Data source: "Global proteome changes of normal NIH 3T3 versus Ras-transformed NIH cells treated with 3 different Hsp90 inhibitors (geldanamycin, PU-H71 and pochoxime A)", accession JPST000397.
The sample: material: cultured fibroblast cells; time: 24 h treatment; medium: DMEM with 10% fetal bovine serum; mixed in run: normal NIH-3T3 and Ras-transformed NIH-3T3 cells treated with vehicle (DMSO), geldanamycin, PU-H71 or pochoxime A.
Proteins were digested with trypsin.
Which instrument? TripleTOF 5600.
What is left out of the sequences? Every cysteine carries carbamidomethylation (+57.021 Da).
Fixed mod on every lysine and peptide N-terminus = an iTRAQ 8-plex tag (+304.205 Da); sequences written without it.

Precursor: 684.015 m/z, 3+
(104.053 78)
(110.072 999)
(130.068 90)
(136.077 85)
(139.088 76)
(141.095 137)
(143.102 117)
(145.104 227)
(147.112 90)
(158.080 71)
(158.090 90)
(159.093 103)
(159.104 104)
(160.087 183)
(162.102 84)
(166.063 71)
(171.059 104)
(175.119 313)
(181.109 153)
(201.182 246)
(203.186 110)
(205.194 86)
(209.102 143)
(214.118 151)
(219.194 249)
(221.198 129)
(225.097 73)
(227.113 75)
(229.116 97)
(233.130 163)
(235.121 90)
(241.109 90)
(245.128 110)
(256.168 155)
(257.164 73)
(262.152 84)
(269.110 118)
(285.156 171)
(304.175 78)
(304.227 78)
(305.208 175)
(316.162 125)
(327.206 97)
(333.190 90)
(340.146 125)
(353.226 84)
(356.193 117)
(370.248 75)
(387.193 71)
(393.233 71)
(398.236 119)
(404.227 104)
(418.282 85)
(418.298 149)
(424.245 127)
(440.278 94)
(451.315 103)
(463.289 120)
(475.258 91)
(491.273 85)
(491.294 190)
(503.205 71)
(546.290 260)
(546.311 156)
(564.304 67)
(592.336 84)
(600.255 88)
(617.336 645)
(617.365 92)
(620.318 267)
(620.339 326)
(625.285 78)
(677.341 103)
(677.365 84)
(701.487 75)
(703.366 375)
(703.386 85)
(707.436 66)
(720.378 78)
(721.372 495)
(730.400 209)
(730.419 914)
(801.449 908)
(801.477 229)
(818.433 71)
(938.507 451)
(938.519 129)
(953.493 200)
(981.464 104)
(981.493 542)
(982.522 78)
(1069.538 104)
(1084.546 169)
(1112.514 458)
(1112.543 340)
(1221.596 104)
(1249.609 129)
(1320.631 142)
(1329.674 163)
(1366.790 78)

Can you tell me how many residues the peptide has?
16 residues.

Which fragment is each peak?
| m/z | ion |
|---|---|
| 175.119 | y1 +R |
| 262.152 | y2 +S |
| 333.190 | y3 +A |
| 404.227 | y4 +A |
| 475.258 | y5 +A |
| 546.290 | y6 +A |
| 617.336 | y7 +A |
| 730.419 | y8 +L |
| 801.449 | y9 +A |
| 938.519 | y10 +H |
| 1069.538 | y11 +M |
| 1329.674 | y13 +PY |
| 491.294 | b1 +W |
| 620.339 | b2 +E |
| 721.372 | b3 +T |
| 818.433 | b4 +P |
| 981.493 | b5 +Y |
| 1112.543 | b6 +M |
| 1249.609 | b7 +H |
| 1320.631 | b8 +A |
| 158.090 | y1-NH3 |
| 245.128 | y2-NH3 |
| 316.162 | y3-NH3 |
| 387.193 | y4-NH3 |
| 703.366 | b3-H2O |
| 463.289 | a1 |
| 592.336 | a2 |
| 1084.546 | a6 |
| 1221.596 | a7 |
| 181.109 | int. HA-CO |
| 209.102 | int. HA |
| 214.118 | int. AAA |
| 285.156 | int. AAAA |
| 503.205 | int. YMHA |
| 600.255 | int. PYMHA |
| 104.053 | Imm-M |
| 110.072 | Imm-H |
| 136.077 | Imm-Y |
| 159.093 | Imm-W |

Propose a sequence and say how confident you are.
WETPYMHALAAAAASR, near certain, 99%

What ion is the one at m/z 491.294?
For m/z 491.294, the assignment is b1: the first residue (W), charge 1+.

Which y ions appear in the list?
y1, y2, y3, y4, y5, y6, y7, y8, y9, y10, y11 and y13.

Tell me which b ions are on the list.
b1, b2, b3, b4, b5, b6, b7 and b8.

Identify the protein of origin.
Guanidinoacetate N-methyltransferase (Gamt, O35969), residues 45 to 60.